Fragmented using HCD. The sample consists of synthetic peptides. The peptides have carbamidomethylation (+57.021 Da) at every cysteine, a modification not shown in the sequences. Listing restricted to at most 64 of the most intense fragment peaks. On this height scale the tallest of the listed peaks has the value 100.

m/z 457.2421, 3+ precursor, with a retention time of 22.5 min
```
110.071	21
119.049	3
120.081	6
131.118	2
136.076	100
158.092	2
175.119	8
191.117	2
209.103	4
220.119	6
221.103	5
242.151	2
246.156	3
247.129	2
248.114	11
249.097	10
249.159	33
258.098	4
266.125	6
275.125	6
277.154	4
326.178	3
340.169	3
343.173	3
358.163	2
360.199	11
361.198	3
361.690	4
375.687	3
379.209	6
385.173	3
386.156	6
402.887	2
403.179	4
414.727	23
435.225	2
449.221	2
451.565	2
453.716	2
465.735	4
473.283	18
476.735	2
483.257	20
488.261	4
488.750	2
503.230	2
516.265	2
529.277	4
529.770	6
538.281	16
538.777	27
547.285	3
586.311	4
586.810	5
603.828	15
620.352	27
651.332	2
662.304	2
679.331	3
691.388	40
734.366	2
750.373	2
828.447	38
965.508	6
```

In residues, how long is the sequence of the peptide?
Number of residues: 11.

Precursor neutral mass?
Evaluating 3 × (m/z − 1.00728) gives 1368.704 Da.

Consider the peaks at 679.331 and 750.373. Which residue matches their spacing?
For a gap of 71.042, the match is alanine (A), with residue mass 71.037.

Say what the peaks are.
175.12 is y(1) +R | 246.16 is y(2) +A | 360.20 is y(3) +N | 473.28 is y(4) +L | 620.35 is y(5) +F | 691.39 is y(6) +A | 828.45 is y(7) +H | 414.73 is y(7)++ | 965.51 is y(8) +H | 483.26 is y(8)++ | 547.29 is y(9)++ +Q | 603.83 is y(10)++ +L | 402.89 is y(10)+++ | 277.15 is b(2) +YL | 679.33 is b(5) +QHH | 340.17 is b(5)++ | 750.37 is b(6) +A | 375.69 is b(6)++ | 449.22 is b(7)++ +F | 158.09 is y(1)-NH3 | 343.17 is y(3)-NH3 | 538.78 is y(9)-NH3++ | 662.30 is b(5)-NH3 | 249.16 is a(2) | 651.33 is a(5) | 451.57 is parent-NH3+++ | 209.10 is internal-HA | 242.15 is internal-LQ | 247.13 is internal-HH-CO | 266.13 is internal-QH | 275.13 is internal-HH | 379.21 is internal-LQH | 516.27 is internal-LQHH | 110.07 is imm H | 120.08 is imm F | 136.08 is imm Y

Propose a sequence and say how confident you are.
YLQHHAFLNAR
Assignment confidence: very high, 99%